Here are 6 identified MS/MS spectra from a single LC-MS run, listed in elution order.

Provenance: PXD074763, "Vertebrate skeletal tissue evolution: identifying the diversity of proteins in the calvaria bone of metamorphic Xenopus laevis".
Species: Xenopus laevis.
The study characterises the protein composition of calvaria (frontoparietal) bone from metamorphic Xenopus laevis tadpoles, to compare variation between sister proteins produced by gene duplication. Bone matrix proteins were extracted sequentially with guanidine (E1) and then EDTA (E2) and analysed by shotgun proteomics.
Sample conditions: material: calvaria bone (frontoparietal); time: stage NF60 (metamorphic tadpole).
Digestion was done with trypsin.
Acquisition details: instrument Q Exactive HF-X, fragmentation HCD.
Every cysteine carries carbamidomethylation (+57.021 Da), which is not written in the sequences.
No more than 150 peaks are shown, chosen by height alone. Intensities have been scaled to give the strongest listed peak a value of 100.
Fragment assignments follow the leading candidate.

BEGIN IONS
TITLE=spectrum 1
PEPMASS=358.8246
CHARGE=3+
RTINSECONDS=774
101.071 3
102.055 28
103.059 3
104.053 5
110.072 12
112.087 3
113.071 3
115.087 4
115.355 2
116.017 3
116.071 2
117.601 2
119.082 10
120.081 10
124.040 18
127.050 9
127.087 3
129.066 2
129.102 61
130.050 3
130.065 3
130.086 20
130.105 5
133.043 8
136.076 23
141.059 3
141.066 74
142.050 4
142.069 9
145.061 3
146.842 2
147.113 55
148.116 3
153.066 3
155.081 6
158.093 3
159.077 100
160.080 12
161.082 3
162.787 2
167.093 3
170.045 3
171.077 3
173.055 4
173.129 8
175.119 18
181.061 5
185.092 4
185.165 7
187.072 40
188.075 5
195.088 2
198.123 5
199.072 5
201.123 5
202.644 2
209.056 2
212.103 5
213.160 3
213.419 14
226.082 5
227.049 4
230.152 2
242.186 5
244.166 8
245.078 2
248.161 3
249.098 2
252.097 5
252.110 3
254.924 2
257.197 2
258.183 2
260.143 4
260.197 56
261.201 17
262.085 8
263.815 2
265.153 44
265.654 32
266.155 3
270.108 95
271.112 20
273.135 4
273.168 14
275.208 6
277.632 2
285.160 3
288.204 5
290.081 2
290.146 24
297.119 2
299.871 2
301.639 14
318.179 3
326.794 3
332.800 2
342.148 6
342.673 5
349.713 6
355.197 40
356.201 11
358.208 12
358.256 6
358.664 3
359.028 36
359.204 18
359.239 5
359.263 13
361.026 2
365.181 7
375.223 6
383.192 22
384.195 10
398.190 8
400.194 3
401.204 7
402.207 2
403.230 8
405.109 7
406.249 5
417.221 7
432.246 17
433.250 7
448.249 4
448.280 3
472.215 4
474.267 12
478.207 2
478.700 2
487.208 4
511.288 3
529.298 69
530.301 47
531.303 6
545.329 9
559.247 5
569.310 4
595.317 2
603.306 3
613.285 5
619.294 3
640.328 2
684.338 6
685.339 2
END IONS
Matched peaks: 129.102 [y1-H2O] | 147.113 [y1] | 102.055 [Imm-E] | 136.076 [Imm-Y] | 130.086 [y1-NH3] | 133.043 [Imm-C(cam)] | 398.190 [y6-H2O 2+] | 262.085 [b2] | 684.338 [y5] | 275.208 [y2] | 406.249 [y3] | 342.673 [y5 2+] | 104.053 [Imm-M] | 569.310 [y4] | 487.208 [y7 2+] | 148.116 [y1 isotope] | 285.160 [y4 2+] | 103.059 [Imm-E isotope] | 258.183 [y2-NH3] | 478.700 [y7-NH3 2+] | 685.339 [y5 isotope] | 478.207 [y7-H2O 2+] | 257.197 [y2-H2O]
Assignment: TCEDYMKK
Posterior probability: 90%
Calculated mass: 1073.4522 Da
Order not fixed by the main ion series: none

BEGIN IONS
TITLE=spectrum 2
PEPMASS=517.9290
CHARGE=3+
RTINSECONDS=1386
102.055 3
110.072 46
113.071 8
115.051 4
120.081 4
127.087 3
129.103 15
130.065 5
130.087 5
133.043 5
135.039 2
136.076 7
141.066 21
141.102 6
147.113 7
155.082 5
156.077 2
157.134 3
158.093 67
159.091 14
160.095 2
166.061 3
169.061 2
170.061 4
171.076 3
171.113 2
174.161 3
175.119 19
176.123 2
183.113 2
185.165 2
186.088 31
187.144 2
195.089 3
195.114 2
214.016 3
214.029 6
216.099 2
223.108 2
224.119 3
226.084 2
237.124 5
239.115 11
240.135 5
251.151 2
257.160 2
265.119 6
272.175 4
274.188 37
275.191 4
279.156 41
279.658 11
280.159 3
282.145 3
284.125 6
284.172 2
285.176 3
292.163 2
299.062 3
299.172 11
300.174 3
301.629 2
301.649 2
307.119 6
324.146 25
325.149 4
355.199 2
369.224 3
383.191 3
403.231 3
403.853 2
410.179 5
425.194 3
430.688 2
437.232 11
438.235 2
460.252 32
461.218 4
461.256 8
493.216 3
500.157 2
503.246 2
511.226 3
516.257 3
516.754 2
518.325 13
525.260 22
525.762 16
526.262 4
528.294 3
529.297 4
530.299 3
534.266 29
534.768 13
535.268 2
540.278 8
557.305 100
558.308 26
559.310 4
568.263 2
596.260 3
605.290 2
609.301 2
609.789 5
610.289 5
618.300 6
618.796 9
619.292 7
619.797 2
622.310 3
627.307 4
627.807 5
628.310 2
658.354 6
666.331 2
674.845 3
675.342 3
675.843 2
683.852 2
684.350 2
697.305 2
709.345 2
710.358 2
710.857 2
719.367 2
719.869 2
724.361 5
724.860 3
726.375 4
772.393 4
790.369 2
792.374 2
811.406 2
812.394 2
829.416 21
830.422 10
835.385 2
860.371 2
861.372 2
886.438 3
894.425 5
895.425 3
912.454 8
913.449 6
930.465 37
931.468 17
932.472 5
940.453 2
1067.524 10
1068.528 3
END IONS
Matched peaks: 557.305 [y5] | 158.093 [a2] | 110.072 [Imm-H] | 279.156 [y5 2+] | 930.465 [y9] | 274.188 [y2] | 460.252 [y4] | 186.088 [b2] | 534.266 [y10 2+] | 558.308 [y5 isotope] | 324.146 [internal WH] | 525.260 [y10-H2O 2+] | 829.416 [y8] | 175.119 [y1] | 931.468 [y9 isotope] | 525.762 [y10-H2O 2+ isotope] | 159.091 [Imm-W] | 534.768 [y10 2+ isotope] | 299.172 [b3] | 279.658 [y5 2+ isotope] | 239.115 [internal HT] | 437.232 [internal LWH] | 830.422 [y8 isotope] | 1067.524 [y10] | 618.796 [y11-NH3 2+] | 461.256 [y4 isotope] | 540.278 [y5-NH3] | 912.454 [y9-H2O] | 619.292 [y11-NH3 2+ isotope] | 618.300 [y11-H2O 2+] | 913.449 [y9-H2O isotope] | 658.354 [y6] | 284.125 [internal PGE] | 155.082 [internal PG] | 894.425 [b8] | 627.807 [y11 2+ isotope] | 410.179 [internal HTGN] | 932.472 [y9 2nd isotope] | 272.175 [internal LW-CO] | 275.191 [y2 isotope] | 627.307 [y11 2+] | 526.262 [y10-H2O 2+ 2nd isotope] | 325.149 [internal WH isotope] | 772.393 [y7] | 559.310 [y5 2nd isotope] | 102.055 [Imm-E] | 674.845 [y12-H2O 2+] | 1068.528 [y10 isotope] | 282.145 [b3-NH3] | 280.159 [y5 2+ 2nd isotope] | 403.231 [y3] | 895.425 [b8 isotope] | 425.194 [internal WHT] | 300.174 [internal LW] | 675.342 [y12-H2O 2+ isotope] | 127.087 [internal PG-CO] | 383.191 [internal PGEV] | 622.310 [b5] | 605.290 [b5-NH3] | 535.268 [y10 2+ 2nd isotope] | 683.852 [y12 2+] | 257.160 [y2-NH3] | 619.797 [y11-NH3 2+ 2nd isotope] | 719.869 [y13 2+ isotope] | 176.123 [y1 isotope] | 811.406 [y8-H2O] | 628.310 [y11 2+ 2nd isotope] | 710.857 [y13-NH3 2+] | 719.367 [y13 2+] | 812.394 [y8-NH3] | 684.350 [y12 2+ isotope] | 169.061 [b2-NH3] | 438.235 [internal LWH isotope] | 160.095 [Imm-W isotope] | 675.843 [y12-H2O 2+ 2nd isotope] | 216.099 [internal NT] | 710.358 [y13-H2O 2+]
Assignment: NALWHTGNTPGEVR
Posterior probability: 99%
Calculated mass: 1550.7590 Da
Order not fixed by the main ion series: none

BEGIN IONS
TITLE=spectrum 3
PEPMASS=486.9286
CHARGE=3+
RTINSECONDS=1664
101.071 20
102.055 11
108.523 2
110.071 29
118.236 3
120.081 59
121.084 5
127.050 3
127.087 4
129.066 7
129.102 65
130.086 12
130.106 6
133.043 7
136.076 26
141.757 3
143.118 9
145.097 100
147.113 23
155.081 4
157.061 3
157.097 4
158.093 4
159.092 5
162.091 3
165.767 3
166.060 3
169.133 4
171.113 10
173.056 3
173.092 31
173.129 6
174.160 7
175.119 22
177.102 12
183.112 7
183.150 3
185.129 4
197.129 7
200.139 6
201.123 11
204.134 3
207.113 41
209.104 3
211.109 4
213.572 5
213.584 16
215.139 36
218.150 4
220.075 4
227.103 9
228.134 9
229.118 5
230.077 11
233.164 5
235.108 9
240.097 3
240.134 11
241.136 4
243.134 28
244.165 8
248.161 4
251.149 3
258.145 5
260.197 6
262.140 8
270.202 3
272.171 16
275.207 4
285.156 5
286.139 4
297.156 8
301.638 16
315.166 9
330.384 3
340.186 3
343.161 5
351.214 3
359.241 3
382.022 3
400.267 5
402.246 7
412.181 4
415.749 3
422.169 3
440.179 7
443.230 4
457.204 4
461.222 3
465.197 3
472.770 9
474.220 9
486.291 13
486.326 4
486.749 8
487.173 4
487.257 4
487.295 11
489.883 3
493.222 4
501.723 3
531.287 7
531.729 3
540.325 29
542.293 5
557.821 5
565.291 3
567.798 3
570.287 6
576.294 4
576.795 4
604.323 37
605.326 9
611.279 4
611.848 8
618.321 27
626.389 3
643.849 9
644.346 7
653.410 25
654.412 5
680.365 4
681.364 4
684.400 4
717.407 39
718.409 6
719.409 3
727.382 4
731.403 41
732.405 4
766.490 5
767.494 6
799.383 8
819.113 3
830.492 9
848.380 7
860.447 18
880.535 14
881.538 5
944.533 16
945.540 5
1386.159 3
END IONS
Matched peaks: 145.097 [a2] | 717.407 [y6] | 604.323 [y5] | 173.092 [b2] | 540.325 [y5-CH4SO] | 653.410 [y6-CH4SO] | 175.119 [y1] | 272.171 [y2] | 944.533 [y8] | 880.535 [y8-CH4SO] | 230.077 [internal GDG] | 472.770 [y8 2+] | 830.492 [y7] | 643.849 [y12 2+] | 605.326 [y5 isotope] | 611.848 [y12-CH4SO 2+] | 644.346 [y12 2+ isotope] | 718.409 [y6 isotope] | 881.538 [y8-CH4SO isotope] | 557.821 [y10 2+] | 343.161 [internal GDGL] | 285.156 [internal GLN] | 654.412 [y6-CH4SO isotope] | 400.267 [y3] | 945.540 [y8 isotope] | 766.490 [y7-CH4SO] | 286.139 [internal DGL] | 155.081 [b2-H2O] | 158.093 [y1-NH3] | 611.279 [b7-H2O] | 719.409 [y6 2nd isotope] | 415.749 [y7 2+]
Assignment: TAGDGLNILGM[+15.9949]KPR
Posterior probability: 99%
Calculated mass: 1457.7660 Da
Order not fixed by the main ion series: T1-A2, G3-D4, G5-L6, G10-M11

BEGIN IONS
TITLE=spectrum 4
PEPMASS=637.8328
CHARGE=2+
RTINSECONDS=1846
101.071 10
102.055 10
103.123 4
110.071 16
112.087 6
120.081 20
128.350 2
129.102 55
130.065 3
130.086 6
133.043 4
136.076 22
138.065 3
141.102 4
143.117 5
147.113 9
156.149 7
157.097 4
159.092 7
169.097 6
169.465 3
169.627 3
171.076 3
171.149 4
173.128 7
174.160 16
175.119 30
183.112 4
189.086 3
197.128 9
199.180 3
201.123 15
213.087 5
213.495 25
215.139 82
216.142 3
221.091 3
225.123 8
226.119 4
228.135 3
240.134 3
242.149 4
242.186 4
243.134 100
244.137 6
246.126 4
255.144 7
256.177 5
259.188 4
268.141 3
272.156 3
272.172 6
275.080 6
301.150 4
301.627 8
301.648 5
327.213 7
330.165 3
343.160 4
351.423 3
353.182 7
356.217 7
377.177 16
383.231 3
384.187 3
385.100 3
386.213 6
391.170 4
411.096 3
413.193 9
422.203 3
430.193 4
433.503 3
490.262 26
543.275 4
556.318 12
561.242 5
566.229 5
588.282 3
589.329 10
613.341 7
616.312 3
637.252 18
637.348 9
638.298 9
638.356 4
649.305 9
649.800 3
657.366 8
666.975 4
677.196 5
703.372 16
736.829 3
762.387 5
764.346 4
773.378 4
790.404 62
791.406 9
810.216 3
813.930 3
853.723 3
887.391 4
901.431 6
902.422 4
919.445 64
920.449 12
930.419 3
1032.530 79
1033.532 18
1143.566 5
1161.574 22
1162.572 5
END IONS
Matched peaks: 243.134 [b2] | 215.139 [a2] | 1032.530 [y9] | 919.445 [y8] | 790.404 [y7] | 175.119 [y1] | 490.262 [y4] | 1161.574 [y10] | 1033.532 [y9 isotope] | 377.177 [y3] | 703.372 [y6] | 201.123 [internal IS] | 920.449 [y8 isotope] | 589.329 [y5] | 102.055 [Imm-E] | 791.406 [y7 isotope] | 225.123 [b2-H2O] | 173.128 [internal IS-CO] | 356.217 [b3] | 901.431 [y8-H2O] | 112.087 [Imm-R-NH3] | 244.137 [b2 isotope] | 1162.572 [y10 isotope] | 1143.566 [y10-H2O] | 301.150 [internal SNV] | 183.112 [internal IS-H2O] | 773.378 [y7-NH3] | 430.193 [internal ESNV] | 902.422 [y8-NH3] | 216.142 [a2 isotope] | 330.165 [internal IES]
Assignment: IEIESNVISDR
Posterior probability: 99%
Calculated mass: 1273.6514 Da
Order not fixed by the main ion series: S9-D10

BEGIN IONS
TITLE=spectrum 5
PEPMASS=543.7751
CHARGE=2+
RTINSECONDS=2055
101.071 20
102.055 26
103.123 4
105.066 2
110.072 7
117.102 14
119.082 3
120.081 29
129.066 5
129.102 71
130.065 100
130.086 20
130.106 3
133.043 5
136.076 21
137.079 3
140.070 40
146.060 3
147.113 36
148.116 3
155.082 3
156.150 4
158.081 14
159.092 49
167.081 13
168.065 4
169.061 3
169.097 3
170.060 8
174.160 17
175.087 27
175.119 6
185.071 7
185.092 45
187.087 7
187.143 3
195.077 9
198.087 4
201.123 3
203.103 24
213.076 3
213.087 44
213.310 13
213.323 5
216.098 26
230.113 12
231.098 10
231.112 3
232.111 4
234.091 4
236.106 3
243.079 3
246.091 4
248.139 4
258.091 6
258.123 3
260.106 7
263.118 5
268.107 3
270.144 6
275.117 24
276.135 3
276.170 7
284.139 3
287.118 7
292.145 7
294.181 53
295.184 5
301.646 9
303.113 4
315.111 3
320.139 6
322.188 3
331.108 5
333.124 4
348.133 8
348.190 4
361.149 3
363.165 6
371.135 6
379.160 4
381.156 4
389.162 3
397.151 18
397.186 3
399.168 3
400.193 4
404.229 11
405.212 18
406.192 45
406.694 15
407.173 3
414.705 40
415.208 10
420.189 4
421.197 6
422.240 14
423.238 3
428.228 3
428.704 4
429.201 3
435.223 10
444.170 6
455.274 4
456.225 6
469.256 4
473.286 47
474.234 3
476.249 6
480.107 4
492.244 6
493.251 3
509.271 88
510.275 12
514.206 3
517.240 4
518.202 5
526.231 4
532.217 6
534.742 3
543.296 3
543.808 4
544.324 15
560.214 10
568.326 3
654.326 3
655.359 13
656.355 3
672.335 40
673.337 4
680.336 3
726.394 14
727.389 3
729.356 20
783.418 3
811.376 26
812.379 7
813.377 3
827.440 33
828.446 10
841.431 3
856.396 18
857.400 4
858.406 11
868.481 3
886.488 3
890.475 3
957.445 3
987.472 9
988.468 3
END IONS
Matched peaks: 827.440 [y7] | 120.081 [Imm-F] | 726.394 [y6] | 655.359 [y5] | 828.446 [y7 isotope] | 987.472 [y8] | 260.106 [b2] | 175.119 [y1] | 133.043 [Imm-C(cam)] | 469.256 [y3] | 232.111 [a2] | 988.468 [y8 isotope] | 322.188 [y2] | 568.326 [y4]
Assignment: VCTASVFFR
Posterior probability: 90%
Calculated mass: 1085.5328 Da
Order not fixed by the main ion series: none

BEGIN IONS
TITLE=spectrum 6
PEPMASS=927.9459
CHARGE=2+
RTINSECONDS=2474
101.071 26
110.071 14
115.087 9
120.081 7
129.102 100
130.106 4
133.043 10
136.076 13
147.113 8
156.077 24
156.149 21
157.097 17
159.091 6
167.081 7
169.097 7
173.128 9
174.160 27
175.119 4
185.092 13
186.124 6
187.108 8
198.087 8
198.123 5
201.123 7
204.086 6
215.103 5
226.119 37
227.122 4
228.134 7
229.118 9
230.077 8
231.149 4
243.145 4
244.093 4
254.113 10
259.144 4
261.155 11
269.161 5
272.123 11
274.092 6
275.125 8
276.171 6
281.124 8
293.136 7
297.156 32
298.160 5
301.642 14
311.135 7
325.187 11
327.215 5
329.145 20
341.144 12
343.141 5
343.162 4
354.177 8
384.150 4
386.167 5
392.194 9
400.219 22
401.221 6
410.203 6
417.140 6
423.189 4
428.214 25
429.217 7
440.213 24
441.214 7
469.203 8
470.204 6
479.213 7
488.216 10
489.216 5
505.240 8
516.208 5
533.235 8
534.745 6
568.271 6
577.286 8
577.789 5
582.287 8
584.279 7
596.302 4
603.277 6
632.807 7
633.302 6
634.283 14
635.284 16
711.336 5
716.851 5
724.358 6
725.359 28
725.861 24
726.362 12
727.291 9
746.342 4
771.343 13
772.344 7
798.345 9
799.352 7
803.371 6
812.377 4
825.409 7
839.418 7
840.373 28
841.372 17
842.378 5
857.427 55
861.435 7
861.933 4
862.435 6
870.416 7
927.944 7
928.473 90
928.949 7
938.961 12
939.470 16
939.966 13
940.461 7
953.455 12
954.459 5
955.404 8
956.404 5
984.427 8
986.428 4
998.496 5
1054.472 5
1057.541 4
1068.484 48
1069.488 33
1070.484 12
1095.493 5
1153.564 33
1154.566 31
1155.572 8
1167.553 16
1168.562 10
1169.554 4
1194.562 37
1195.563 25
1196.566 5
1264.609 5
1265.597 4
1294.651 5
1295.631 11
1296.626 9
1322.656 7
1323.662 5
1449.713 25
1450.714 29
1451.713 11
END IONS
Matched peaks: 129.102 [a2] | 1194.562 [y10] | 1195.563 [y10 isotope] | 329.145 [internal VDN] | 157.097 [b2] | 635.284 [y6] | 136.076 [Imm-Y] | 261.155 [y2] | 272.123 [b3] | 254.113 [b3-H2O] | 798.345 [y7] | 392.194 [y3] | 984.427 [y8] | 147.113 [y1] | 505.240 [a5] | 533.235 [b5] | 927.944 [parent 2+] | 799.352 [y7 isotope] | 1322.656 [y11] | 120.081 [Imm-F] | 159.091 [Imm-W] | 516.208 [b5-NH3] | 1323.662 [y11 isotope] | 489.216 [y4-H2O] | 1196.566 [y10 2nd isotope] | 386.167 [b4] | 130.106 [a2 isotope] | 244.093 [internal GAD] | 243.145 [y2-H2O] | 1057.541 [b9]
Assignment: GVDNFKPIWYGADMNK
Posterior probability: 99%
Calculated mass: 1853.8771 Da
Order not fixed by the main ion series: G1-V2, P7-I8, G11-D13